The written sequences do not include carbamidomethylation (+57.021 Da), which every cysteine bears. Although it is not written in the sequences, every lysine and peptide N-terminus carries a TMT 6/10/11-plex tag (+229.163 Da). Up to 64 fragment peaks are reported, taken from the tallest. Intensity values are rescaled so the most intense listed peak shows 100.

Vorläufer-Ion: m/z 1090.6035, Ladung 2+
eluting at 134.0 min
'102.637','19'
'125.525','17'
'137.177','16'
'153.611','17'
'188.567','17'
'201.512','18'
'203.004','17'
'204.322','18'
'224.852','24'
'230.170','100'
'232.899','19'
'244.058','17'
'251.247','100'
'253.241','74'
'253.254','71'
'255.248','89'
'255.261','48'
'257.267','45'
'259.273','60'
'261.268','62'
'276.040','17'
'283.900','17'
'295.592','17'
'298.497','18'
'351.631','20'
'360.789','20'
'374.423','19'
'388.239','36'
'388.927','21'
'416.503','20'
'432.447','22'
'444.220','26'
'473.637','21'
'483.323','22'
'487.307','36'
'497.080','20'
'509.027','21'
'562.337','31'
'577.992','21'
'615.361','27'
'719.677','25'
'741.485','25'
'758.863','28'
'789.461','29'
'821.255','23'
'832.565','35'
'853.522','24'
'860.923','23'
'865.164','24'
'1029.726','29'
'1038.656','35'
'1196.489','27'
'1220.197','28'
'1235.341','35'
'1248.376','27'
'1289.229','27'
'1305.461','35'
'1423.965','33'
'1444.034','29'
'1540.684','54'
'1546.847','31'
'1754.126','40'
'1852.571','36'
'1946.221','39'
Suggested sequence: SAVQVSFESNLNIEGK
Est. probability: 90%
Calculated mass: 2179.1890 Da
Mass error: +1.6 ppm
Intensity explained: 13%
Bond coverage: 5 of 15
Neutral mass: 2179.192 Da
Explained peaks: intact tag at 230.170, b2+ at 388.239, b3+ at 487.307, y3+ at 562.337, b4+ at 615.361, y5+ at 789.461

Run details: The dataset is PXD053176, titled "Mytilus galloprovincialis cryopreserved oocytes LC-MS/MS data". Organism: Mytilus galloprovincialis. Sample conditions: material: oocytes; multiplexed conditions: seawater control, DMSO 1.5 M, ethylene glycol 1.5 M, each cryoprotectant with flash freezing or monitored slow freezing; fraction: 5. Digest: trypsin. What were the spectra measured on? LTQ Orbitrap Elite.